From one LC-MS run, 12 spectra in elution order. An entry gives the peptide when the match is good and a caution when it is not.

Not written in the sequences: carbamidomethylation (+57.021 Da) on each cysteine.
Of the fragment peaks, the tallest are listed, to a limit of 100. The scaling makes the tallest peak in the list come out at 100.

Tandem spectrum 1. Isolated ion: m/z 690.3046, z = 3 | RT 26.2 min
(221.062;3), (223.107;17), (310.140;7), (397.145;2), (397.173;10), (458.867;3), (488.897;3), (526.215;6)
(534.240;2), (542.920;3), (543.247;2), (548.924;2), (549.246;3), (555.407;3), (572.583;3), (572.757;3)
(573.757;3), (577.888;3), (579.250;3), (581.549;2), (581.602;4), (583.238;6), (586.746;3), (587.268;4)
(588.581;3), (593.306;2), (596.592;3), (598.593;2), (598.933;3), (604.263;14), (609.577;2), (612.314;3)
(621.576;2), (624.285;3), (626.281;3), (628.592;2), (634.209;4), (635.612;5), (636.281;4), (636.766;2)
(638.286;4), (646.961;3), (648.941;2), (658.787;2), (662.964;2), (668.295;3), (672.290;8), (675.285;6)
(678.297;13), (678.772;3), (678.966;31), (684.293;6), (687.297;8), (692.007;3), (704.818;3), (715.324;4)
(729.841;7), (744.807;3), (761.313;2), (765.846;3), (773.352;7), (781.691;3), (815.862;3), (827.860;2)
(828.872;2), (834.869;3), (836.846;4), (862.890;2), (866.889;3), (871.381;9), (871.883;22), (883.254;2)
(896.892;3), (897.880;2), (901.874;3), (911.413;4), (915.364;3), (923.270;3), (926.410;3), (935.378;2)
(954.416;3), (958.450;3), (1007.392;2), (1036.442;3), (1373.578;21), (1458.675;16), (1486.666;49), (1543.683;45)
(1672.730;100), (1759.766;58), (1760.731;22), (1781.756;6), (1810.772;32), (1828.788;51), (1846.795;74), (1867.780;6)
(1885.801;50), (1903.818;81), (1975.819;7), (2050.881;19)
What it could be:
1. GSGSGRSSSSGQHGSGLGESSGF (0.90)
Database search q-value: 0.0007
From protein: Hornerin (HRNR, Q86YZ3)
Species: Homo sapiens
Marked peaks:
1672.730,b19
1903.818,b22
1846.795,b21
1759.766,b20
1828.788,b21-H2O
1885.801,b22-H2O
1486.666,b17
1543.683,b18
1373.578,b16
223.107,y2
1458.675,a17
397.173,y4
871.381,b20-H2O(2+)
687.297,b16(2+)
310.140,y3
684.293,parent-H2O(3+)
583.238,y6
526.215,y5
954.416,y21-NH3(2+)
572.757,y12-H2O(2+)
658.787,b15(2+)
827.860,b19-H2O(2+)

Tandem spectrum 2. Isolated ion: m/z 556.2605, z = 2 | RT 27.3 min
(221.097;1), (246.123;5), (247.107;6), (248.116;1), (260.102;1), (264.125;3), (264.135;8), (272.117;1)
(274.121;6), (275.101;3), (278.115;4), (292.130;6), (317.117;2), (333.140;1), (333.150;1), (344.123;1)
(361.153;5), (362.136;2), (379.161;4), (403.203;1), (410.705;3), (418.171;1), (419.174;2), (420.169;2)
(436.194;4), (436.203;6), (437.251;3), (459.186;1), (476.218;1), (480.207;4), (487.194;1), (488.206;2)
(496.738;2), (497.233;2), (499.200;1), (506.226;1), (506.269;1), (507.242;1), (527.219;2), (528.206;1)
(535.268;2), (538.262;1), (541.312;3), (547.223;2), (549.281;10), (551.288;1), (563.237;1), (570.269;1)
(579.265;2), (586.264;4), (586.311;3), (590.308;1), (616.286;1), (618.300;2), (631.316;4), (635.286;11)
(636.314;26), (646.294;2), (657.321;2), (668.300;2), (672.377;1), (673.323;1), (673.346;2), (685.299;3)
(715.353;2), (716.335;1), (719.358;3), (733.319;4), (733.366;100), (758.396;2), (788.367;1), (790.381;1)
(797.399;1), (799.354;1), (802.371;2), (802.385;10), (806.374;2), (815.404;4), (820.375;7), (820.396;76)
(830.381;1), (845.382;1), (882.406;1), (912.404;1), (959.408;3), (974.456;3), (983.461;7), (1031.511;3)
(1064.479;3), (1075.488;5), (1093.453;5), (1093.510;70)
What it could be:
1. QYSPSLRCT (0.90)
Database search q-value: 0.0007
Marked peaks:
733.366,y6
820.396,y7
636.314,y5
802.385,y7-H2O
549.281,y4
264.135,a2
983.461,y8
292.130,b2
274.121,b2-H2O
361.153,b3-H2O
436.194,y3
379.161,b3
815.404,b7-NH3
974.456,b8-H2O
275.101,b2-NH3
410.705,y7(2+)
715.353,y6-H2O
618.300,y5-H2O
362.136,b3-NH3
419.174,y3-NH3
496.738,b8(2+)
716.335,y6-NH3
459.186,b4-NH3
563.237,b5
476.218,b4

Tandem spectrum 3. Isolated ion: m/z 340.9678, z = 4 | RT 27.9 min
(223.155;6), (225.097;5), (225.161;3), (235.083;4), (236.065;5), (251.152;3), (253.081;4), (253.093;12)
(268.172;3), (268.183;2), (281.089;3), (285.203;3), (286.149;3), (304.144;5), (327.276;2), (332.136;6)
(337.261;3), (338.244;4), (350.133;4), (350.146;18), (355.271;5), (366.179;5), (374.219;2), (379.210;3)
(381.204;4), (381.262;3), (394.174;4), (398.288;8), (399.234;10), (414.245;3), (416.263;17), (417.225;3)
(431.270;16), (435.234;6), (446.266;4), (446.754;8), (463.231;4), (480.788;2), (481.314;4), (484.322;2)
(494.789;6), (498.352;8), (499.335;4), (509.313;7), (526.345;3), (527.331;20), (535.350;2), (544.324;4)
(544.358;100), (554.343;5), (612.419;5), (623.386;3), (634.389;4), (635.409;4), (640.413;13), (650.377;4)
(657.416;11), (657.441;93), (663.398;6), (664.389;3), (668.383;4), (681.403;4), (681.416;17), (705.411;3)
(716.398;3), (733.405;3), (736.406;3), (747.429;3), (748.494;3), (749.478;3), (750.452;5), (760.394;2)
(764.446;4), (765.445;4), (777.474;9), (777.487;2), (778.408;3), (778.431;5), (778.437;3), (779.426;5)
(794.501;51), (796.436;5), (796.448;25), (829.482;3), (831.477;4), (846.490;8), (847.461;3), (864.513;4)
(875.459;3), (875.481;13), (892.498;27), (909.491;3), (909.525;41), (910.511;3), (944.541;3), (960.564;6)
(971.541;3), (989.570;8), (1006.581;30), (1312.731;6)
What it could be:
1. KLIPDHIKRQL (0.99)
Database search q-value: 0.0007
Marked peaks:
544.358,y4
657.441,y5
794.501,y6
909.525,y7
1006.581,y8
892.498,y7-NH3
527.331,y4-NH3
350.146,int PDH
416.263,y3
640.413,y5-NH3
253.093,int DH
399.234,y3-NH3
777.474,y6-NH3
398.288,int IKR
446.754,y7-NH3(2+)
223.155,int HI-CO
494.789,y8-H2O(2+)
366.179,int DHI
225.097,int DH-CO
355.271,b3
463.231,int IPDH
446.266,y7-H2O(2+)
338.244,b3-NH3
337.261,b3-H2O
225.161,b2-NH3
285.203,int KR
747.429,int PDHIKR
251.152,int HI
526.345,y4-H2O
327.276,a3
535.350,int HIKR

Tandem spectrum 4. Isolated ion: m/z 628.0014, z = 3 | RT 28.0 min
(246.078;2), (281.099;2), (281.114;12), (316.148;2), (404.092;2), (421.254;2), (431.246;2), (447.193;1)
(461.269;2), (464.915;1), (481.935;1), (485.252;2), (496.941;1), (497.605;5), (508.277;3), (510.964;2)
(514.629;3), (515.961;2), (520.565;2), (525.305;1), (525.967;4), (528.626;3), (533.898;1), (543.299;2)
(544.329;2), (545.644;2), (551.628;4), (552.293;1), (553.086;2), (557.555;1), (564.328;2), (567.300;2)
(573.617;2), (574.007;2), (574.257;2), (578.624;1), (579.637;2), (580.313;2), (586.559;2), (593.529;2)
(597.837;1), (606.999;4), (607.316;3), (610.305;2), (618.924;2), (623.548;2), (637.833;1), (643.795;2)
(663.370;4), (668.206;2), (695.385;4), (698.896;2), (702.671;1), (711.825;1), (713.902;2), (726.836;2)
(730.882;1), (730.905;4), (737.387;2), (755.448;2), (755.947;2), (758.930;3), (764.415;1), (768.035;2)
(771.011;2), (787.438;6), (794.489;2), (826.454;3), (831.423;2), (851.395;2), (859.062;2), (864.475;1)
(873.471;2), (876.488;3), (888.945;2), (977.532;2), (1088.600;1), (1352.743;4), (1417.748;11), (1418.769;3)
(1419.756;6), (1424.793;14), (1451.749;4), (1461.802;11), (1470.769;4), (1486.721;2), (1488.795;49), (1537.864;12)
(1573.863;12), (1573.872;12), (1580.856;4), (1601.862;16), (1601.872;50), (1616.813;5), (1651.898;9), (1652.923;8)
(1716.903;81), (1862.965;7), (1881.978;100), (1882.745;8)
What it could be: unidentified

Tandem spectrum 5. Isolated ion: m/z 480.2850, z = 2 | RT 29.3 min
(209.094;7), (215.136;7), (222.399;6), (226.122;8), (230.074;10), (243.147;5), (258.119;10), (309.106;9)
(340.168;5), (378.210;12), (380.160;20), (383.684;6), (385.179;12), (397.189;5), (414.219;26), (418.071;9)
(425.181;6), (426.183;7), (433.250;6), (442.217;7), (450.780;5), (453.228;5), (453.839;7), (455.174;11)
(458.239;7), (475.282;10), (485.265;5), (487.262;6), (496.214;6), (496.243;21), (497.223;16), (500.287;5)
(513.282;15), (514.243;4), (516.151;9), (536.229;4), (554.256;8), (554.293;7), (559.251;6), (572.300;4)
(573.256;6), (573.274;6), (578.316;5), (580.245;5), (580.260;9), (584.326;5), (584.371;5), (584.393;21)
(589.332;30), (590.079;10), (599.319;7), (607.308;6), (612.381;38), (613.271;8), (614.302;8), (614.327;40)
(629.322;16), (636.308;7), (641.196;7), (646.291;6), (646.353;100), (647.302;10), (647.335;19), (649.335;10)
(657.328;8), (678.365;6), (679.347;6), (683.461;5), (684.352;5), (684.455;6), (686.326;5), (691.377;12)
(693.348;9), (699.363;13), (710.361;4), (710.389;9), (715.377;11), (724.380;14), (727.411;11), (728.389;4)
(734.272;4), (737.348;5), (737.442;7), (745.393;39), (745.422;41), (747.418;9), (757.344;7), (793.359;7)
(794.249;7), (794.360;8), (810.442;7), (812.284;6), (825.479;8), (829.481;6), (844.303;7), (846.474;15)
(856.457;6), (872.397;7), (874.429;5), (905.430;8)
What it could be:
1. LTVGNNKTL (0.90)
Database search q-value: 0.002
From protein: Keratin, type I cytoskeletal 9 (KRT9, P35527)
Species: Homo sapiens
Marked peaks:
646.353,y6
745.422,y7
589.332,y5
629.322,y6-NH3
846.474,y8
727.411,b7
475.282,y4
710.389,b7-NH3
599.319,b6
458.239,int NNKT
810.442,b8-H2O
215.136,b2
485.265,b5
572.300,y5-NH3
728.389,y7-NH3

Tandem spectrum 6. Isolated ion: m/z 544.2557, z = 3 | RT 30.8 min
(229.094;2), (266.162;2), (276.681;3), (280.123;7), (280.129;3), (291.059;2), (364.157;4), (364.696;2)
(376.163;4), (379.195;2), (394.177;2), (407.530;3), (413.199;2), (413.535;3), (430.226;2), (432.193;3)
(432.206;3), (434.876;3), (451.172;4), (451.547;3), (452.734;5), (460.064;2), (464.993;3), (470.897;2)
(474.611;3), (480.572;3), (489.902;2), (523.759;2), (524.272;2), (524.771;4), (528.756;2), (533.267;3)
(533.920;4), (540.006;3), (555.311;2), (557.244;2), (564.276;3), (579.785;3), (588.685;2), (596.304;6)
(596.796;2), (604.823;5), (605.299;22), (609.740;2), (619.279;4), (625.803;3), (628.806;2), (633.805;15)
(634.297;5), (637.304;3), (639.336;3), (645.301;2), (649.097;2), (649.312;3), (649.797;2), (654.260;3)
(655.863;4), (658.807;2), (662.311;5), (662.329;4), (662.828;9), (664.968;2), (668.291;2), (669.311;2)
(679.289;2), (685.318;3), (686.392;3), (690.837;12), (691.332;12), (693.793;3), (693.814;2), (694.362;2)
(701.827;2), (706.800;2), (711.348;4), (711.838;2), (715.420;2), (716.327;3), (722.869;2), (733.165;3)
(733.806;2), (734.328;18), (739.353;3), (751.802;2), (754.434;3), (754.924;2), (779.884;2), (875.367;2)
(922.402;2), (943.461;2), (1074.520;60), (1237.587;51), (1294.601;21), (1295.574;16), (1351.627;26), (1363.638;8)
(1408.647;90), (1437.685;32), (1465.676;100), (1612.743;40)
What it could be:
1. ARGGGRGSGFGGGYGGGGF (0.80)
Marked peaks:
1465.676,b18
1408.647,b17
1074.520,b13
1237.587,b14
1351.627,b16
1294.601,b15
693.793,y17-NH3(2+)
280.129,y3
739.353,b9-NH3
229.094,int GGGG
528.756,b13-H2O(2+)
557.244,y6
943.461,b11-NH3
394.177,y5
555.311,b6
875.367,y10

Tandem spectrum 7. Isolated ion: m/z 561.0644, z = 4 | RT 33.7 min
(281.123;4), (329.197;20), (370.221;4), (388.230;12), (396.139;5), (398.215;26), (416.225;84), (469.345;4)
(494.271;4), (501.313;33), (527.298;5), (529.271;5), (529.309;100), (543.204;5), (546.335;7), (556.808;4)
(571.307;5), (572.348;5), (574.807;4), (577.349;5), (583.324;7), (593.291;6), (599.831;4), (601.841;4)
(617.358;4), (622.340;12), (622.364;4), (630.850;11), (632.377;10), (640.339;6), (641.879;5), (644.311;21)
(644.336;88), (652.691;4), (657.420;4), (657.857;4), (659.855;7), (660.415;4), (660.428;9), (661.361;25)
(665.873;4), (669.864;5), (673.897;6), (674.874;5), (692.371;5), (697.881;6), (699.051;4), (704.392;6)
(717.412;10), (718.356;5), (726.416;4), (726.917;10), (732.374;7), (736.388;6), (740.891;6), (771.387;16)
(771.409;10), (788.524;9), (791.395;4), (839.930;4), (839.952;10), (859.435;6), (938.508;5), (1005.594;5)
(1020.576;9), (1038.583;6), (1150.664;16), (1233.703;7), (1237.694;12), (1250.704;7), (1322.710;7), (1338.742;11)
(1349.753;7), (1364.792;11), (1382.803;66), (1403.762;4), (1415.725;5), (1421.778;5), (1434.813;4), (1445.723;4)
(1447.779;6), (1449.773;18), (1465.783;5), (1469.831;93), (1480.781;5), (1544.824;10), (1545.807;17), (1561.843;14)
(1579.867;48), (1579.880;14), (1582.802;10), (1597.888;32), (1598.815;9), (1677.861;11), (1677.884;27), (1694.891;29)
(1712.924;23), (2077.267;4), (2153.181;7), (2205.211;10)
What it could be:
1. RTASLDQSTQDLHKKVISTL (0.90)
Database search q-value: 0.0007
Marked peaks:
529.309,b5
1469.831,y13
644.336,b6
416.225,b4
1382.803,y12
501.313,a5
1597.888,y14
1694.891,y15-H2O
398.215,b4-H2O
1712.924,y15
329.197,b3
1579.880,y14-H2O
388.230,a4
1364.792,y12-H2O
632.377,y11-H2O(2+)
788.524,y7
660.428,y6
859.435,b8
718.356,b13-H2O(2+)
577.349,y10(2+)
494.271,int DLHK
726.416,y13-H2O(2+)
791.395,b14(2+)
556.808,parent-NH3(4+)

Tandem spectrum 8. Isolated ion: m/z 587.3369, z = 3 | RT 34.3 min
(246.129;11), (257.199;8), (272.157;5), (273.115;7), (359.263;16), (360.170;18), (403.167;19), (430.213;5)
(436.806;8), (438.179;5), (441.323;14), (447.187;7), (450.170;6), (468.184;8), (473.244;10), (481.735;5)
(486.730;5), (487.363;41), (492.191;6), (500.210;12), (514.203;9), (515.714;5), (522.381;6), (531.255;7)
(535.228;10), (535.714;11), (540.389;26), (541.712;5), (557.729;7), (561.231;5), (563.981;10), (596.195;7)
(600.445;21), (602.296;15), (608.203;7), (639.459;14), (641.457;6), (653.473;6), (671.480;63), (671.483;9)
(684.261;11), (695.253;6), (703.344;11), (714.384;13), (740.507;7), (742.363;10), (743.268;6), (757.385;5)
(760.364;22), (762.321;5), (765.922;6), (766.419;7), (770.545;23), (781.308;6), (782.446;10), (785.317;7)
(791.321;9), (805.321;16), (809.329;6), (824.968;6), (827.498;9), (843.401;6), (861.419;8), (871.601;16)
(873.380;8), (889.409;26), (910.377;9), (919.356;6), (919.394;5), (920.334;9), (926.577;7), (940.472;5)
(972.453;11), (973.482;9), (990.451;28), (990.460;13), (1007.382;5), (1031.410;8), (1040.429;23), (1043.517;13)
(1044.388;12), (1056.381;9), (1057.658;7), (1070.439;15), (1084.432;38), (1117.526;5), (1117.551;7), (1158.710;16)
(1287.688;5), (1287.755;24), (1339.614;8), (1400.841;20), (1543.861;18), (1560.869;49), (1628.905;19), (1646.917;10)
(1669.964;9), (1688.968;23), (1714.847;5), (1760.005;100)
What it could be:
1. AKCLETGETVAIKKVL (0.99)
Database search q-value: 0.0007
Marked peaks:
1760.005,parent
1560.869,y14
487.363,y4
889.409,b8
1287.755,y12
1688.968,y15
770.545,y7
760.364,b7
600.445,y5
1400.841,y13
1628.905,b15
403.167,int CLE
360.170,b3
1543.861,y14-NH3
1158.710,y11
359.263,y3
871.601,y8
602.296,b5
990.460,b9
972.453,b9-H2O
703.344,b6
742.363,b7-H2O
671.483,y6
861.419,a8
1057.658,y10
486.730,b9-H2O(2+)

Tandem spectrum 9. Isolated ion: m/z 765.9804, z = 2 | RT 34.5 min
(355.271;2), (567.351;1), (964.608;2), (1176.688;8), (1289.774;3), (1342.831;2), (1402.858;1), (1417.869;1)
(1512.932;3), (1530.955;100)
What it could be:
1. KLIPDHIKRQLGL (0.90)
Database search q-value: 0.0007
Marked peaks:
1530.955,parent
1176.688,y10
1289.774,y11
355.271,b3
964.608,y8
1342.831,b11
567.351,b5
1402.858,y12

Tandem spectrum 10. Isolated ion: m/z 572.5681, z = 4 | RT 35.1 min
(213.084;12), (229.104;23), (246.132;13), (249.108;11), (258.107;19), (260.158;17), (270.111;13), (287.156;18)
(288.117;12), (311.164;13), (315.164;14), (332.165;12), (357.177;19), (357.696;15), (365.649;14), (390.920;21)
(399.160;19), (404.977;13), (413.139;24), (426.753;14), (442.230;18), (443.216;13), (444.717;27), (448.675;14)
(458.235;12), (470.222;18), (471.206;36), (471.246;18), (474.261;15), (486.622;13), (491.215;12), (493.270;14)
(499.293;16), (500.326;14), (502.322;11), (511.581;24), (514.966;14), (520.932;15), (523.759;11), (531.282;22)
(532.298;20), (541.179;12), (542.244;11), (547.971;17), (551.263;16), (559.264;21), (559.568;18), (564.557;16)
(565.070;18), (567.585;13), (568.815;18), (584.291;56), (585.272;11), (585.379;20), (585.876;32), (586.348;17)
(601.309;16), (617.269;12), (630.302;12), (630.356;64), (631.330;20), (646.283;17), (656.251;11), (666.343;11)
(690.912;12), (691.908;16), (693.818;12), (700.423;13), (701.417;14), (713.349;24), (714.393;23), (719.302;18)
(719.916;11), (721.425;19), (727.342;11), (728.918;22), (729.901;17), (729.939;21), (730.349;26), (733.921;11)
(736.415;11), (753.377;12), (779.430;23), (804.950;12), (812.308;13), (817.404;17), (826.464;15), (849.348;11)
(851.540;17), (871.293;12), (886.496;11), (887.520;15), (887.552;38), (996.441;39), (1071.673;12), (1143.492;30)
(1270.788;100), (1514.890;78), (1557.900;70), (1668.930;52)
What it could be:
1. QAKCLETGETVAIKKVLQDR (0.90)
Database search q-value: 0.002
Marked peaks:
1270.788,y11
1557.900,y14
630.356,y5
584.291,b5-NH3
1668.930,y15-H2O
471.206,b4-NH3
444.717,b8(2+)
730.349,b6
531.282,y4
728.918,y13(2+)
585.379,y10(2+)
357.177,int LQD
470.222,b4-H2O
601.309,b5
691.908,y12-NH3(2+)
500.326,y8(2+)
700.423,y12(2+)
719.916,y13-H2O(2+)

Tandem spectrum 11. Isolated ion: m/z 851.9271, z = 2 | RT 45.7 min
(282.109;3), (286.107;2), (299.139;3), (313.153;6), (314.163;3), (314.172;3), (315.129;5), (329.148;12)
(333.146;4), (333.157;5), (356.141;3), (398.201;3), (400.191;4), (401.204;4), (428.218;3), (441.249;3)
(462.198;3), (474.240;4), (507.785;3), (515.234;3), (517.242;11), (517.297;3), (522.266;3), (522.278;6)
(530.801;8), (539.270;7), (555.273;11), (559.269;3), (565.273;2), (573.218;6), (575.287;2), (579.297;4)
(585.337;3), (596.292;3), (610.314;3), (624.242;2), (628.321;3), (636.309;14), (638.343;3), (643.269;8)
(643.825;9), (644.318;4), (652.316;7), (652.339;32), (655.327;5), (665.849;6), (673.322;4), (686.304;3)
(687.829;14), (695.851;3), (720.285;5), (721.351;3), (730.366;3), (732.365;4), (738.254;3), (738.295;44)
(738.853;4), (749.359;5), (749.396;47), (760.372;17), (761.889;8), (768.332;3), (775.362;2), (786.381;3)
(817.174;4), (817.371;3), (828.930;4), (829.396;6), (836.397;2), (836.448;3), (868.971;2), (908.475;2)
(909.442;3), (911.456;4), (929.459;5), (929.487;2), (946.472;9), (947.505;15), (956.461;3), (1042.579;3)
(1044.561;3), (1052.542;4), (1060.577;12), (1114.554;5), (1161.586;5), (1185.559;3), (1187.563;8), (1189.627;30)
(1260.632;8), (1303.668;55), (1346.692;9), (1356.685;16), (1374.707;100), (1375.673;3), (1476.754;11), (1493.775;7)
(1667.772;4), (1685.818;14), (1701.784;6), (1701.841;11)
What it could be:
1. LAEAHNLPTIENAFY (0.99)
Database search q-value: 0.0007
Marked peaks:
1374.707,b13
1303.668,b12
749.396,b7
652.339,b12(2+)
1189.627,b11
1356.685,b13-H2O
947.505,b9
636.309,b6
1060.577,b10
329.148,y2
643.825,b12-NH3(2+)
643.269,y5
530.801,b10(2+)
522.278,b10-NH3(2+)
315.129,int ENA
333.157,int NAF
400.191,y3
732.365,b7-NH3
314.172,b3
428.218,int IENA
522.266,b5
786.381,y14-H2O(2+)
462.198,int ENAF
1042.579,b10-H2O
929.487,b9-H2O

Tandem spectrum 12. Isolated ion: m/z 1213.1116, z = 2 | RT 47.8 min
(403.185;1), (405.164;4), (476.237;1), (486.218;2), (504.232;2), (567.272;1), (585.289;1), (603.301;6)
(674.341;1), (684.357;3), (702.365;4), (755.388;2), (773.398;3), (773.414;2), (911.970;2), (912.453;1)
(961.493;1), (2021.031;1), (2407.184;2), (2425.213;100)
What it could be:
1. TTSDVVVAGEFDQGSSSEKIQKL (0.60)
Marked peaks:
2425.213,parent
603.301,b6
405.164,b4
702.365,b7
684.357,b7-H2O
773.398,b8
486.218,b5-H2O
755.388,b8-H2O
504.232,b5
911.970,y17(2+)
961.493,y18(2+)
2021.031,y19
476.237,a5
585.289,b6-H2O
403.185,int TSDV

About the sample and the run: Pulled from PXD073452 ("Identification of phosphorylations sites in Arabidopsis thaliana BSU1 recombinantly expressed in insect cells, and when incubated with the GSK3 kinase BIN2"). Organism: Arabidopsis thaliana. The digesting enzyme was chymotrypsin.